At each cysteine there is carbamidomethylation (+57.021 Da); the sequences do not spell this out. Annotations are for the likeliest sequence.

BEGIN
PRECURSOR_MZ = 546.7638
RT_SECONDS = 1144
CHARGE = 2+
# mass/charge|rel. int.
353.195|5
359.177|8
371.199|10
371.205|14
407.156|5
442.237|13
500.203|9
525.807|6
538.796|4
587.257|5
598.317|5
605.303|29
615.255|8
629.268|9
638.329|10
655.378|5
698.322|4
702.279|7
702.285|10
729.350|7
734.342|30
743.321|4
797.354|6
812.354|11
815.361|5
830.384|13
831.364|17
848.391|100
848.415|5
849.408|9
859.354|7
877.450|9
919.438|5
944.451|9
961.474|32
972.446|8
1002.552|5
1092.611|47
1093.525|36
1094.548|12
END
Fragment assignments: y3 +HSK at 371.205; y4 +A at 442.237; y5 +Y at 605.303; y6 +E at 734.342; y7 +N at 848.391; y8 +L at 961.474; b3 +MLN at 359.177; y3-H2O at 353.195; y7-H2O at 830.384; y7-NH3 at 831.364; y8-NH3 at 944.451; NEY internal at 407.156
Best hit: MLNEYAHSK
Certainty: 0.99
Modifications: none
Chemical formula: C47H73N13O15S
Monoisotopic mass: 1091.5070 Da
Bonds covered: 6 of 8
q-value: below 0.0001
Observed mass: 1091.513 Da

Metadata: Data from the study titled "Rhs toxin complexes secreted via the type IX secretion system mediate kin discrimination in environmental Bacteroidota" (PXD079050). This sample is of Chryseobacterium nematophagum origin. Experimental condition: material: culture supernatant (secreted proteins); time: overnight culture; extract: TCA precipitation. Digested with trypsin. Instrument for these spectra: timsTOF HT.